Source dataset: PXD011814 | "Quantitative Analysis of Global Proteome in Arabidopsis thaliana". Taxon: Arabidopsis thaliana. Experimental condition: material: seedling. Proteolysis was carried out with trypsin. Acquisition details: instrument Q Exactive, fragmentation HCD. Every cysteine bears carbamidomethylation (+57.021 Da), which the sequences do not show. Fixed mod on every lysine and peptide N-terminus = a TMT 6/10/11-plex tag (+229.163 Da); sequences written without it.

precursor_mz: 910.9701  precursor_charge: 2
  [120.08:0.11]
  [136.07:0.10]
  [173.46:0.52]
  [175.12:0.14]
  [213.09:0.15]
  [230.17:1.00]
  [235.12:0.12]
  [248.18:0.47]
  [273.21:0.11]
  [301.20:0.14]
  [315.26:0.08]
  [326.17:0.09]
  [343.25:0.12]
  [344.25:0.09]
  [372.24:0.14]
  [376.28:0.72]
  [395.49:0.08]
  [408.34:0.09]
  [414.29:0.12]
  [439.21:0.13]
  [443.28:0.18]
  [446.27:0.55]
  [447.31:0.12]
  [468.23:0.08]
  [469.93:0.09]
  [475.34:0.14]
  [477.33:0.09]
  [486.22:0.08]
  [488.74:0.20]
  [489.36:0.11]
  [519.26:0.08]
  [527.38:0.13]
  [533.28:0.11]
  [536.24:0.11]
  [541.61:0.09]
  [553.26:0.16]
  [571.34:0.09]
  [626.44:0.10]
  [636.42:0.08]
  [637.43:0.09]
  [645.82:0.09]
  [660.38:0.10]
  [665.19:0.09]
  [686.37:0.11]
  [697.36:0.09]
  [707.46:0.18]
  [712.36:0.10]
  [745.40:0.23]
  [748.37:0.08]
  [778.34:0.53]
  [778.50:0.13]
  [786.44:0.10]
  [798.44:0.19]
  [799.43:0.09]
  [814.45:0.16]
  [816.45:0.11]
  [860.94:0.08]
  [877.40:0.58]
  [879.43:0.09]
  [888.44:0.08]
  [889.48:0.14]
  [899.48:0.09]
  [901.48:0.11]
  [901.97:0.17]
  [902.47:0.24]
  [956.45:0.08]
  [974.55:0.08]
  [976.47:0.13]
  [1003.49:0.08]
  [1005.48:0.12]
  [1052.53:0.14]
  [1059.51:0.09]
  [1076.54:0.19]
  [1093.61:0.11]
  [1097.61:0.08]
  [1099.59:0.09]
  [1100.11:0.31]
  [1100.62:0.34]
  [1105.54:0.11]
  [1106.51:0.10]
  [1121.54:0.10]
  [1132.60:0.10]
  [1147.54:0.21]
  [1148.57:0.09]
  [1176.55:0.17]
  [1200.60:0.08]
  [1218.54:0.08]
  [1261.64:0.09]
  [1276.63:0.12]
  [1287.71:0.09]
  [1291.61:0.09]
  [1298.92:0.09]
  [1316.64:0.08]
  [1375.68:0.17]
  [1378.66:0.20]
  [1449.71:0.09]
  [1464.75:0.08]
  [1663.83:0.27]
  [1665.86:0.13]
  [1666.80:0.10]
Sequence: AAASSQMEAAIDALSR
Posterior probability: 99%
Formula: C72[13C]4H130N21[15N]O27S
Precursor mass error: -2.4 ppm
Explained intensity: 29%
Bonds covered: 10 of 15
Ions assigned: 175.12 -> y1; 230.17 -> cleaved tag; 273.21 -> a1; 301.20 -> b1; 344.25 -> a2; 372.24 -> b2; 443.28 -> b3; 446.27 -> y4; 745.40 -> b6; 798.44 -> y8-18; 799.43 -> y8-17; 816.45 -> y8; 901.97 -> precursor-18^2; 902.47 -> precursor-17^2; 1005.48 -> b8; 1059.51 -> b9-17; 1076.54 -> b9; 1147.54 -> b10; 1291.61 -> y12; 1375.68 -> b12; 1378.66 -> y13; 1449.71 -> y14